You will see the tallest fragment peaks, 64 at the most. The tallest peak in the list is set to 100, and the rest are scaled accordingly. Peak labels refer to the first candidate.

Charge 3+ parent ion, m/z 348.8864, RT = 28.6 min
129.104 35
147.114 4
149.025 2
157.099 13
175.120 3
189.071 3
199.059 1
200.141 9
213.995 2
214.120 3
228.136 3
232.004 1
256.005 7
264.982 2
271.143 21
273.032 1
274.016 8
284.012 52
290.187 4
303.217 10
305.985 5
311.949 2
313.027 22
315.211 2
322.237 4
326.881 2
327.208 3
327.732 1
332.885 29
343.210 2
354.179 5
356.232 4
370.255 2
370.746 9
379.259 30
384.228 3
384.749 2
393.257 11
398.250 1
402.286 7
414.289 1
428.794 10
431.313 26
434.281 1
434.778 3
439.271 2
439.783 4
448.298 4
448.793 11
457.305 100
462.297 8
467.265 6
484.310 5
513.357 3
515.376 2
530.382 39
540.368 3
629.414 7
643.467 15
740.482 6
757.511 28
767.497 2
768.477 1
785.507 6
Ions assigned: 129.104 (y1-H2O), 147.114 (y1), 157.099 (internal-GV), 189.071 (b2), 200.141 (internal-NI-CO), 214.120 (internal-VN), 228.136 (internal-NI), 271.143 (internal-GVN), 303.217 (y2), 322.237 (y5^2+), 327.208 (internal-VNI), 343.210 (prec-NH3^3+), 370.746 (y6-NH3^2+), 379.259 (y6^2+), 384.228 (internal-GVNI), 414.289 (y3-NH3), 428.794 (y7^2+), 431.313 (y3), 448.793 (y8-NH3^2+), 457.305 (y8^2+), 513.357 (y4-NH3), 530.382 (y4), 643.467 (y5), 740.482 (y6-NH3), 757.511 (y6)
Proposed sequence: MGVNIVKRK (confidence 99%)
Mods: none
Error: +9.6 ppm
Precursor neutral mass: 1043.637 Da
Order not shown by the fragments: none

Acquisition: The material is from Homo sapiens. Enzyme used for proteolysis: trypsin. Fragmentation | HCD.